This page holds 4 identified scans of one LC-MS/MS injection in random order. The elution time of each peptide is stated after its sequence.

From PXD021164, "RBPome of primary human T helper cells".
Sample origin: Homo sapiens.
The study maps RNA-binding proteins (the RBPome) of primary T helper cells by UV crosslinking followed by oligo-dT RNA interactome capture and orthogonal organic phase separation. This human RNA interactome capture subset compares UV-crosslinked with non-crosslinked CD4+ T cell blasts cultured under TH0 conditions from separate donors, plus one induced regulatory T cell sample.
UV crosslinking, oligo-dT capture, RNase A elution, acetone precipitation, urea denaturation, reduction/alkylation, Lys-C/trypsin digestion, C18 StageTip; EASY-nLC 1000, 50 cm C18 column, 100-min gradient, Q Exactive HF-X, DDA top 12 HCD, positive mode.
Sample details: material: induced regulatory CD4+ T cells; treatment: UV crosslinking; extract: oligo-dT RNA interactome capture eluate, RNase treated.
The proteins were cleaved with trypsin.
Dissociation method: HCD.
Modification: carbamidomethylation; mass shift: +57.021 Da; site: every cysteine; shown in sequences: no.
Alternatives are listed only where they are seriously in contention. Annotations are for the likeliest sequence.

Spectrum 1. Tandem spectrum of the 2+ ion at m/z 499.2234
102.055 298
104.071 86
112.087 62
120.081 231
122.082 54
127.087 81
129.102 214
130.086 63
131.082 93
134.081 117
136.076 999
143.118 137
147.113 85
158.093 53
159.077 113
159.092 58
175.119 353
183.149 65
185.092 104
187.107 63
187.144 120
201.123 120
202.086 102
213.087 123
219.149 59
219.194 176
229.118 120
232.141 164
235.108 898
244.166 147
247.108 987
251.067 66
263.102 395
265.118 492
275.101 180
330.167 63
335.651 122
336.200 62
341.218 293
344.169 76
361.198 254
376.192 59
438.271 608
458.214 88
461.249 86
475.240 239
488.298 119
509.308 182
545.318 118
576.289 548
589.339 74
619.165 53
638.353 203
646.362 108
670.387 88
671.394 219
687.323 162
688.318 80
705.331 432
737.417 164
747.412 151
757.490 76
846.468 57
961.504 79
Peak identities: y1 +R at 175.12; y2 +W at 361.20; y3 +N at 475.24; y4 +T at 576.29; y5 +E at 705.33; y1-17 at 158.09; y2-17 at 344.17; y3-17 at 458.21; y5-18 at 687.32; b2-18 at 275.10; a1 at 102.06; a2 at 265.12; R-17 immonium at 112.09; Y immonium at 136.08; W immonium at 159.09
Best candidate: EYETNWR
How sure: confident, 99%
Elution time: 54.3 minutes

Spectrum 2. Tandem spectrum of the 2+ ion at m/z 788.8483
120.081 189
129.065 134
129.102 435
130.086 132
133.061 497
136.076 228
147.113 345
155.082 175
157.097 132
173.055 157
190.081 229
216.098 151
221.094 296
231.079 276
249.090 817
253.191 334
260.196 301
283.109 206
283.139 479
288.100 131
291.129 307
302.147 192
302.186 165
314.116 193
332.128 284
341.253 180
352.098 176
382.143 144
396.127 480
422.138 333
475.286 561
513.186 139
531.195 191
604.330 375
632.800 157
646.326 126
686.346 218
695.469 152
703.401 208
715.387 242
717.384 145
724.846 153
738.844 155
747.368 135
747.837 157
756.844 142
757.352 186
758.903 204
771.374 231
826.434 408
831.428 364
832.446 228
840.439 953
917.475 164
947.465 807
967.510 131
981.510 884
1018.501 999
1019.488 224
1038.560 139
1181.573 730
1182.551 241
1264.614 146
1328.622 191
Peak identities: y1 +K at 147.11; y2 +L at 260.20; y4 +SQ at 475.29; y5 +E at 604.33; y6 +V at 703.40; y7 +E at 832.45; y8 +D at 947.47; y9 +A at 1018.50; y10 +Y at 1181.57; y11 +M[+15.9949] at 1328.62; b2 +M[+15.9949]T at 249.09; b3 +M[+15.9949] at 396.13; y1-18 at 129.10; y1-17 at 130.09; y11-64 at 1264.61; b2-18 at 231.08; b3-64 at 332.13; a2 at 221.09; parent-64^2 at 756.84; internal M[+15.9949]YA at 382.14; Y immonium at 136.08; parent-64^2 13C at 757.35
Best candidate: M[+15.9949]TM[+15.9949]YADEVESQLK
How sure: confident, 99%
Elution time: 74.0 minutes

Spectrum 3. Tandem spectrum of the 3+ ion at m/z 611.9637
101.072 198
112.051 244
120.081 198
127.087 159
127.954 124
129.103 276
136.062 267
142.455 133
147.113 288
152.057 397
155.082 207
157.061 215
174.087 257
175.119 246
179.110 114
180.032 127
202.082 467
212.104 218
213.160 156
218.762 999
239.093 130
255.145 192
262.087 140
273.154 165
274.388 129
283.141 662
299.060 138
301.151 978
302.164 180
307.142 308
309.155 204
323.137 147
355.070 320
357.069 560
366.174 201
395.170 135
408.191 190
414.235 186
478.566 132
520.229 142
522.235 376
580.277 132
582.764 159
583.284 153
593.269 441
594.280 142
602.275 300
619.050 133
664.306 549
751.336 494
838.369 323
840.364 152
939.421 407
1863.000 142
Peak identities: y1 +K at 147.11; y2 +C at 307.14; y3 +T at 408.19; y4 +N at 522.24; y5 +A at 593.27; y6 +A at 664.31; y7 +S at 751.34; y8 +S at 838.37; y9 +T at 939.42; y12^2 +PGA at 582.76; b2 +NS at 202.08; b3 +V at 301.15; b4 +L at 414.24; y1-18 at 129.10; y13-18^2 at 602.28; b3-18 at 283.14; a2 at 174.09; a3 at 273.15; internal GP-28 at 127.09; internal GP at 155.08; internal GPG at 212.10; internal VL at 213.16; internal TC at 262.09; Q immonium at 101.07
Best candidate: NSVLAQGPGATSSAANTCK
How sure: confident, 99%
Elution time: 48.6 minutes

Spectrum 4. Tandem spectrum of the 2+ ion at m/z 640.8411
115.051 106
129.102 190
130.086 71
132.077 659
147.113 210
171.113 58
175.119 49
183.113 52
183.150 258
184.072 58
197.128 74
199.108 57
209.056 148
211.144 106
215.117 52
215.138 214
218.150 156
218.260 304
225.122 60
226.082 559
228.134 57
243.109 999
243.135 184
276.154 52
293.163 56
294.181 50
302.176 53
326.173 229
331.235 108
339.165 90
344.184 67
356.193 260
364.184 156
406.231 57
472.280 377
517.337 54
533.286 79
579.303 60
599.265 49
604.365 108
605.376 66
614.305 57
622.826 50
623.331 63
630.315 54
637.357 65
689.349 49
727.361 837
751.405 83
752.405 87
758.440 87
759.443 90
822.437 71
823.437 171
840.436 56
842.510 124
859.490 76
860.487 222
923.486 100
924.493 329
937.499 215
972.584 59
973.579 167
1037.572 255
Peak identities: y1 +K at 147.11; y2 +E at 276.15; y5 +PQE at 630.32; y6 +P at 727.36; y6^2 at 364.18; y7 +L at 840.44; y8 +P at 937.50; b2 +EL at 243.14; b3 +T at 344.18; y1-18 at 129.10; y1-17 at 130.09; y7-18 at 822.44; b2-18 at 225.12; b3-18 at 326.17; a2 at 215.14
Best candidate: ELTPLPPQEEK
How sure: confident, 99%
Further peaks fit a co-eluting peptide: NQLTAM[+15.9949]SSVLAK (2+, m/z 639.84): y2 at 218.15; b2 at 243.11; y3 at 331.24; b3 at 356.19; y5 at 517.34; y6 at 604.37; y7 at 751.41; y9 at 923.49
Elution time: 56.6 minutes